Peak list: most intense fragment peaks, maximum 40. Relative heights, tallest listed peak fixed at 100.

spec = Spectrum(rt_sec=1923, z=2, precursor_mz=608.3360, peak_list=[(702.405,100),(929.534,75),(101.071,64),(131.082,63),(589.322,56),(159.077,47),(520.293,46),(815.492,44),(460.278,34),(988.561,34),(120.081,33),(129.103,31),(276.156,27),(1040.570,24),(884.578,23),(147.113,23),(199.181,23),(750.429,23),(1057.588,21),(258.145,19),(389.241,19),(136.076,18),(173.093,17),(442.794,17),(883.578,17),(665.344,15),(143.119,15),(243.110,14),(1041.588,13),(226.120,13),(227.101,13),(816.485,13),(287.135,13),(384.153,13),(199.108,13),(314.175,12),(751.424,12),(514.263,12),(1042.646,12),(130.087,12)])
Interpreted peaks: 147.11 (y1), 276.16 (y2), 389.24 (y3), 460.28 (y4), 589.32 (y5), 702.41 (y6), 815.49 (y7), 514.26 (b4), 314.18 (b5++), 129.10 (y1-H2O), 130.09 (y1-NH3), 258.15 (y2-H2O), 384.15 (b3-NH3)
Suggested sequence: EDRLIEALEK - very high
PTMs: none
Chemical formula: C52H90N14O19
Theoretical neutral mass: 1214.6507 Da
Bonds covered: 7 of 9
Neutral mass: 1214.657 Da

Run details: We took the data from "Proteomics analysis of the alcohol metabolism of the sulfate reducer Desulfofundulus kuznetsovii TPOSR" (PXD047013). The sample was prepared from Desulfofundulus sp. TPOSR. The study asks which enzymes a newly isolated thermophilic sulfate reducer uses to oxidise methanol, since its methyl transferase operon is incomplete. Cells were grown with sulfate and methanol, ethanol or lactate as electron donor, in medium with or without cobalt and vitamin B12, and whole-cell proteomes were compared by label-free quantification. The sample: strain: TPOSR (DSM 110707); genome: GCF_011393055.1; material: cells; treatment: lactate (20 mM) as electron donor; time: mid-exponential phase. The digestion used trypsin. Note that the data were acquired on Orbitrap Exploris 480 with HCD fragmentation.